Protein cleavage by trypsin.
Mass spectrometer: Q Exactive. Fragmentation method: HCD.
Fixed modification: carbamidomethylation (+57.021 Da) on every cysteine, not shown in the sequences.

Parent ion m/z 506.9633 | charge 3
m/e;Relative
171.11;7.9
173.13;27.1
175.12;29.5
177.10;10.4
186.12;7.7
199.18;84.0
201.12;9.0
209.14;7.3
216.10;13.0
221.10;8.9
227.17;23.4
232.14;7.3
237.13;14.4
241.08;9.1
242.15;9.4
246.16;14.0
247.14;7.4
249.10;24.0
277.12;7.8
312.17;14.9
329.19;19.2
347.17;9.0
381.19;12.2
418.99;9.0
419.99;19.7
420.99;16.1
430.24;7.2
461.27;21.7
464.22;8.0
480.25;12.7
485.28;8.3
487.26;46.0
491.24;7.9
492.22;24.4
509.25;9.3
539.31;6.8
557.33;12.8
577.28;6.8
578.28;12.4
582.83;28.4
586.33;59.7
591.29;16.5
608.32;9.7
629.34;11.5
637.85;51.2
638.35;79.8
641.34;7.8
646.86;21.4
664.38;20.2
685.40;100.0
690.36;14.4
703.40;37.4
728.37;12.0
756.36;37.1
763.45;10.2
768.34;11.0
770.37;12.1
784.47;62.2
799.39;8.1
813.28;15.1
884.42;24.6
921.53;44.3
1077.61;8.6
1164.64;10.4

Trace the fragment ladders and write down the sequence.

Since the precursor at m/z 506.9633 has charge 3+, its neutral mass is 1517.868 Da.

Here is the y series, read from the C-terminus and starting from water plus a proton (19.018):
y1 175.12: +156.10 = R
y2 232.14: +57.02 = G
y3 329.19: +97.05 = P
y4 430.24: +101.05 = T
y5 487.26: +57.02 = G
y6 586.33: +99.07 = V
y7 685.40: +99.07 = V
y8 784.47: +99.07 = V
y9 921.53: +137.06 = H
y11 1077.61: +156.08 = a gap that may be G + V (this step gives no order)
y12 1164.64: +87.03 = S
Delta mass, final y ion to intact peptide (MH+): 354.24 = unidentified residues

From these steps alone: <354.24>S<156.08>HVVVGTPGR.

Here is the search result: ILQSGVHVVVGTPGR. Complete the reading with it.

- ILQ: calculated 354.227, observed 354.24
- GV: calculated 156.090, observed 156.08
The whole peptide comes to 1517.868 Da, against 1517.868 measured.

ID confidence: 0.99
What each peak is: 175.12 y1, 199.18 a2, 209.14 VH-CO internal, 216.10 QS internal, 227.17 b2, 232.14 y2, 237.13 VH internal, 242.15 LQ internal, 312.17 y3-NH3, 329.19 y3, 381.19 SGVH internal, 430.24 y4, 461.27 y9²⁺, 487.26 y5, 539.31 y11²⁺, 582.83 y12²⁺, 586.33 y6, 637.85 y13-H2O²⁺, 638.35 y13-NH3²⁺, 646.86 y13²⁺, 664.38 b14-NH3²⁺, 685.40 y7, 703.40 y14²⁺, 784.47 y8, 921.53 y9, 1077.61 y11, 1164.64 y12